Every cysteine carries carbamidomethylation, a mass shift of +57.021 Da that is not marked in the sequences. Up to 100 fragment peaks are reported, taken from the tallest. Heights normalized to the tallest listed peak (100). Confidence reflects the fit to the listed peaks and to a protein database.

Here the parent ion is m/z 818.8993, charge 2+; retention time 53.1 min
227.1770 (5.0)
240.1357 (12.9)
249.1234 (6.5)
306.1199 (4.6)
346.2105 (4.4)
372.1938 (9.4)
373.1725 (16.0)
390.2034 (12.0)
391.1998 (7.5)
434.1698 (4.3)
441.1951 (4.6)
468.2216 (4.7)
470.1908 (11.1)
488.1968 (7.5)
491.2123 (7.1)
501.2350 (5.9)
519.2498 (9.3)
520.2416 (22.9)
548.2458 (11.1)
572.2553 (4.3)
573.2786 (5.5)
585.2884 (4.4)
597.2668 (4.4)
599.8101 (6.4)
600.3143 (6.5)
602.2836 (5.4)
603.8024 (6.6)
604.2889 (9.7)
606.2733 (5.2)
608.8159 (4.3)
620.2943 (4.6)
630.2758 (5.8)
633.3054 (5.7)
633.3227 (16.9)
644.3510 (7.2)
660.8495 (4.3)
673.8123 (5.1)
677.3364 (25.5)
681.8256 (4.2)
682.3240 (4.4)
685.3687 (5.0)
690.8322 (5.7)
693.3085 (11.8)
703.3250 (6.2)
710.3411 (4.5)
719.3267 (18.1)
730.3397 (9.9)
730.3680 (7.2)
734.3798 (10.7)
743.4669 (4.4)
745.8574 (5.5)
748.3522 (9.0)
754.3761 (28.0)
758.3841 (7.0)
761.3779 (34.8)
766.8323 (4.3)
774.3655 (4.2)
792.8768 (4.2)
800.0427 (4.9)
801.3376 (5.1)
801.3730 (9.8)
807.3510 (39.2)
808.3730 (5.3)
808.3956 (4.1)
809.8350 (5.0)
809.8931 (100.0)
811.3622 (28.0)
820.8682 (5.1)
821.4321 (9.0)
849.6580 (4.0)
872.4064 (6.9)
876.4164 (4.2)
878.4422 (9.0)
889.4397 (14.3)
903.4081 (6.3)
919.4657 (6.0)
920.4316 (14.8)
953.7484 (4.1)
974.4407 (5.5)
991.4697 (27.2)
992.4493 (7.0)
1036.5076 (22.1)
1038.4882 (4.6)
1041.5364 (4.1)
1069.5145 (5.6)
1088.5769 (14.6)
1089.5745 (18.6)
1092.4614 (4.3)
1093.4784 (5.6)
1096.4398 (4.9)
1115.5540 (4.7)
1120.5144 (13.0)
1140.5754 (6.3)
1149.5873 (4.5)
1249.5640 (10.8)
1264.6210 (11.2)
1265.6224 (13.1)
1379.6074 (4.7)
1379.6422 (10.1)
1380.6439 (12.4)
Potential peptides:
  EKN[+0.9840]DLFQQLESER (confidence 50%)
  EKN[+0.9840]DIFQQLESER (confidence 50%)
Observed mass: 1635.784 Da
Labelled peaks (first sequence):
- 240.1357: b2-H2O
- 372.1938: y6-H2O++
- 373.1725: b3
- 391.1998: y3
- 470.1908: b4-H2O
- 488.1968: b4
- 491.2123: N[+0.9840]DLF internal
- 520.2416: y4
- 633.3227: y5
- 681.8256: y11-NH3++
- 682.3240: y11-NH3++ iso1
- 730.3397: b6-H2O
- 745.8574: y12-NH3++
- 748.3522: b6
- 754.3761: y12++
- 761.3779: y6
- 809.8931: parent-H2O++
- 872.4064: y7-NH3
- 876.4164: b7
- 889.4397: y7
- 1036.5076: y8
- 1149.5873: y9
- 1264.6210: y10
- 1265.6224: y10 iso1
- 1379.6422: y11
- 1380.6439: y11 iso1

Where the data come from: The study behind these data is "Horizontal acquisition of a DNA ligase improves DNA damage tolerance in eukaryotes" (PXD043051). The specimen is from Adineta vaga. Sample conditions: material: whole animal soluble protein extract. For digestion, trypsin was used. What were the spectra measured on? timsTOF Pro.